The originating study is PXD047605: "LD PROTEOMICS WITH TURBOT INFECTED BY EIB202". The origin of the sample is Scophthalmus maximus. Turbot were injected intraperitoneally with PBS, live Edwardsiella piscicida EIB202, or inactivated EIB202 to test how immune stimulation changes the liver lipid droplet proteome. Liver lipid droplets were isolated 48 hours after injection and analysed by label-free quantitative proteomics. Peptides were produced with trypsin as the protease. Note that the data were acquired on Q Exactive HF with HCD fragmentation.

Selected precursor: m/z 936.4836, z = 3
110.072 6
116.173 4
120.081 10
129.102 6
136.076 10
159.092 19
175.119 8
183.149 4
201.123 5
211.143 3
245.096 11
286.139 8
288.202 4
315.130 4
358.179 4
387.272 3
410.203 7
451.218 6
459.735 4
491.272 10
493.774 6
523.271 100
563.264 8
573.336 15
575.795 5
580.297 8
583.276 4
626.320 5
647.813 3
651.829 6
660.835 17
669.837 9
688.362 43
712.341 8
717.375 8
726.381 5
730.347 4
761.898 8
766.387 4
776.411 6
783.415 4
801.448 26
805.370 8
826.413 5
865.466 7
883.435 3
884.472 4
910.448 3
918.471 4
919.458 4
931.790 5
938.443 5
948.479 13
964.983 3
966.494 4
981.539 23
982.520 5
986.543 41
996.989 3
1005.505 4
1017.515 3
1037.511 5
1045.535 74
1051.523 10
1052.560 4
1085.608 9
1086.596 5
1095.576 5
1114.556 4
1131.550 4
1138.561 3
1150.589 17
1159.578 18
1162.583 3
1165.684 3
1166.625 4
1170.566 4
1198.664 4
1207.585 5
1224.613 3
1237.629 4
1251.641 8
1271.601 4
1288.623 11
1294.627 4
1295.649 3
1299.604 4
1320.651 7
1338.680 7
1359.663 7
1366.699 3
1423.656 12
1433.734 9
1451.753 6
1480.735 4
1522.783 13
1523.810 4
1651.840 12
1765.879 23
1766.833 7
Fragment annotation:
120.08  immonium F
136.08  immonium Y
159.09  immonium W
175.12  y1
493.77  y8++
647.81  b11++
712.34  b12++
776.41  y6
805.37  b13++
986.54  y8
1017.52  b9
1085.61  y9
1131.55  b10
1294.63  b11
1423.66  b12
Candidate peptides:
  SVVDRPSEFNYEWIVPITWVNTR	probable, 90%
Mods: none; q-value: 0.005; Precursor neutral mass: 2806.429 Da; Order not shown by the fragments: S1-F9, P16-I17, T18-T22
Probably co-isolated: LGDPAEFAHLVTSLAENPM(ox)INGEVIR, 3+, precursor 937.14. Ions: b3 286.14, y2 288.20, y3 387.27, y5 573.34, b6 583.28, b7 730.35, b9 938.44, b10 1051.52, b11 1150.59, b12 1251.64, b13 1338.68, b14 1451.75, b16 1651.84, b17 1765.88